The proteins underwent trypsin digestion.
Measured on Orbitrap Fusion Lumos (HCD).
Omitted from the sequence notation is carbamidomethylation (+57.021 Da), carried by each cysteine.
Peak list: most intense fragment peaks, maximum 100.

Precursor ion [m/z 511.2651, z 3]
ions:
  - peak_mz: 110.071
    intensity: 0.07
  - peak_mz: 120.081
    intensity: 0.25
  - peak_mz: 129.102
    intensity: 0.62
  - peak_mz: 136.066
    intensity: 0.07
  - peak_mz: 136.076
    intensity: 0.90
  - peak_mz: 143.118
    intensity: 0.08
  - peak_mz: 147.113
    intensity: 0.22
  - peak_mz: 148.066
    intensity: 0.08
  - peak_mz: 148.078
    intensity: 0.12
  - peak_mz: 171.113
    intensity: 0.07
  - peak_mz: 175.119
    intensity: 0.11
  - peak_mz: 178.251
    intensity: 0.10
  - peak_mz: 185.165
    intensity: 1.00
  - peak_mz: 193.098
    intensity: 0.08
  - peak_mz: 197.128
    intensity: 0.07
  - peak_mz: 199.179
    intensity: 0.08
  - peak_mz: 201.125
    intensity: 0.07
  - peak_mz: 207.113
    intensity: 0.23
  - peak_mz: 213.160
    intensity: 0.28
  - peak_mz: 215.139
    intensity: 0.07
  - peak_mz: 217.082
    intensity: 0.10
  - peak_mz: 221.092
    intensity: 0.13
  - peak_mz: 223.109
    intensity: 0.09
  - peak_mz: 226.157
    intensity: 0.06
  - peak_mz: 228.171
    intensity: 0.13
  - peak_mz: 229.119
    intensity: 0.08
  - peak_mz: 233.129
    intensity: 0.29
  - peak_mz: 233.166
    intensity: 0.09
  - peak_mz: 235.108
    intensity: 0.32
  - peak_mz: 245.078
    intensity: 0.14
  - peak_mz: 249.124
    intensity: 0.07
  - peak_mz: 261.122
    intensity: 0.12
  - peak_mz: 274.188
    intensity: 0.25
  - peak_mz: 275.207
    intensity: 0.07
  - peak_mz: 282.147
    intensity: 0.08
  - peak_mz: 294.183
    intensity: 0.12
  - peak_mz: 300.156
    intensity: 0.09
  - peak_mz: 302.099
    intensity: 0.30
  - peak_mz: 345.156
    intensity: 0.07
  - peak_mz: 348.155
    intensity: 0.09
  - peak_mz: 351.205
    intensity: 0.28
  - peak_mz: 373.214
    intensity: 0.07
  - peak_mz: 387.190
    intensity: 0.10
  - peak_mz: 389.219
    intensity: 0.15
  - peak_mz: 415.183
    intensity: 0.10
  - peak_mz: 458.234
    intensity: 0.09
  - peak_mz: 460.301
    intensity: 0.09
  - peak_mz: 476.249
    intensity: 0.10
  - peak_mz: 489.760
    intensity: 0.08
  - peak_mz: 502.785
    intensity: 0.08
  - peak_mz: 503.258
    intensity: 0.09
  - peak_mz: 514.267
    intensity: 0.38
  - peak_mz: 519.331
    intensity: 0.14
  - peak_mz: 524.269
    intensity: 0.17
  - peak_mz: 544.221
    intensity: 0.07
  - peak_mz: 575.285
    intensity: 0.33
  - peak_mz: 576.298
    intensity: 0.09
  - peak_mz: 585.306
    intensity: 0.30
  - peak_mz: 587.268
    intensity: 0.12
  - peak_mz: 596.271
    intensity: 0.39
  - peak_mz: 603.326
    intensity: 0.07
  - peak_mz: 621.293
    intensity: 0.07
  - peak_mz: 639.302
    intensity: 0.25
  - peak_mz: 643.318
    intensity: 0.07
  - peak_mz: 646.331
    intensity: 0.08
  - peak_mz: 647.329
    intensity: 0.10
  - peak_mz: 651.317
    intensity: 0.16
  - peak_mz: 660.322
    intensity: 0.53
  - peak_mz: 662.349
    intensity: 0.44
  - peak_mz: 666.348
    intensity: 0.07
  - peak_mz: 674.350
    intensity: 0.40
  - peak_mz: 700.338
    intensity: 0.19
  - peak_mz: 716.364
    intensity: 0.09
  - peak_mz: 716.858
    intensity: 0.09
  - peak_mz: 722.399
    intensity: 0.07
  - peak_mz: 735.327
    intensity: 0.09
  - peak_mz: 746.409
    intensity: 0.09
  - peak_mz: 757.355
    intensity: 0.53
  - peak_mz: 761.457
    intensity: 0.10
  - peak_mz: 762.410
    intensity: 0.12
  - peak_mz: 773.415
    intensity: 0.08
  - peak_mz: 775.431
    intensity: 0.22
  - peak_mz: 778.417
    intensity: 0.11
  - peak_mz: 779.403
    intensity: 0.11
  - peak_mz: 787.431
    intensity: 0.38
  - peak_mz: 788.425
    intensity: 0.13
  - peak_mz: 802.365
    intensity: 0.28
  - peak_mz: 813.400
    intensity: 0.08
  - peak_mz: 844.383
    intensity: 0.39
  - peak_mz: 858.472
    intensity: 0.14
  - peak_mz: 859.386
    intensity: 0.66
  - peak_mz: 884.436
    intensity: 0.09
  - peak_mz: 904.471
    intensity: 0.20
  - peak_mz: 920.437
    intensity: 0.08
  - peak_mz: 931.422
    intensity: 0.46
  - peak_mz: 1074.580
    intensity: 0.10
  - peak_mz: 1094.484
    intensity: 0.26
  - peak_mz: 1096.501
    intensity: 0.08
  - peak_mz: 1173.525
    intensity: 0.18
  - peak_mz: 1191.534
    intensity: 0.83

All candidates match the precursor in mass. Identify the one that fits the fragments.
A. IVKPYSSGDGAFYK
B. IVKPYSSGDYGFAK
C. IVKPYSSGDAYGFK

IVKPYSSGDAYGFK (C).

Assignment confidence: very high, 99%
Fragment matches:
mz,ion
185.165,a2
136.076,imm Y
1191.534,y11
129.102,y1-H2O
757.355,y7
660.322,y12++
931.422,y9
596.271,y11++
844.383,y8
514.267,y4
235.108,int AY
585.306,y5
351.205,y3
213.160,b2
1094.484,y10
120.081,imm F
207.113,int AY-CO
775.431,b7
147.113,y1
700.338,y6
1173.525,y11-H2O
651.317,y12-H2O++
389.219,int KPY
228.171,int VK
221.092,int YG
294.183,y2
587.268,y11-H2O++
476.249,int KPYS
348.155,int PYS
193.098,int YG-CO
249.124,y4-NH3++
226.157,int KP